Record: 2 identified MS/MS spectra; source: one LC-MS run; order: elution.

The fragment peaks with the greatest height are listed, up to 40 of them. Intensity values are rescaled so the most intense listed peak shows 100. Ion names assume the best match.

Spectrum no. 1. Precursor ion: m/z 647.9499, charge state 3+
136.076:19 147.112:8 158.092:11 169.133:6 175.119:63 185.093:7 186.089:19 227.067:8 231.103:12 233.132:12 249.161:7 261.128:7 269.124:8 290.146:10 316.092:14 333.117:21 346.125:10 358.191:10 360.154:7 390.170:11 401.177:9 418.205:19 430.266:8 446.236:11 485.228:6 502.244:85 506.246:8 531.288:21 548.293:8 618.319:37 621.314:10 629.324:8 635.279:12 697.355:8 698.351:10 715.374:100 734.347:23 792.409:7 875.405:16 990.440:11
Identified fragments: 175.119 (y1) | 290.146 (y2) | 418.205 (y3) | 531.288 (y4) | 618.319 (y5) | 715.374 (y6) | 358.191 (y6++) | 875.405 (y7) | 990.440 (y8) | 186.089 (b2) | 401.177 (y3-NH3) | 698.351 (y6-NH3) | 269.124 (b3-CH4SO) | 158.092 (a2) | 185.093 (int PS) | 233.132 (int M[Oxidation]I-CO) | 261.128 (int M[Oxidation]I) | 346.125 (int TED) | 390.170 (int M[Oxidation]IE)
Candidates:
  GQM[Oxidation]IEFTEDC[Carbamidomethyl]PSLQDR - 99%
Error: +1.8 ppm; Measured neutral mass: 1940.828 Da

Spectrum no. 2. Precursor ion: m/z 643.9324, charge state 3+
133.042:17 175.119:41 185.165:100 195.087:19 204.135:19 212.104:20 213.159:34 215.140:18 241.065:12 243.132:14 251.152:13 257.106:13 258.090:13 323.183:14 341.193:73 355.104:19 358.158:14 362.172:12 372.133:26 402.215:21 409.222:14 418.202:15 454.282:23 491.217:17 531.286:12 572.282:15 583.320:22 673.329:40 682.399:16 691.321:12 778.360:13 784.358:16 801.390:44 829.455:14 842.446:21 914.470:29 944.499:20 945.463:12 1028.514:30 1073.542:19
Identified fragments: 175.119 (y1) | 418.202 (y3) | 531.286 (y4) | 691.321 (y5) | 778.360 (y6) | 133.042 (imm(C(cam)))
Candidates:
  GVMMELSEDC[Carbamidomethyl]SC[Carbamidomethyl]IQDR - 90%
Error: +0.9 ppm; Measured neutral mass: 1928.775 Da

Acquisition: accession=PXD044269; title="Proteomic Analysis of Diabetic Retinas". Sample source (organism): Mus musculus. Experimental condition: strain: C57BL/6J; material: retina; extract: global proteome (no glycan enrichment). Proteins were subjected to digestion with trypsin. The instrument was LTQ Orbitrap Velos, and the fragmentation method was HCD.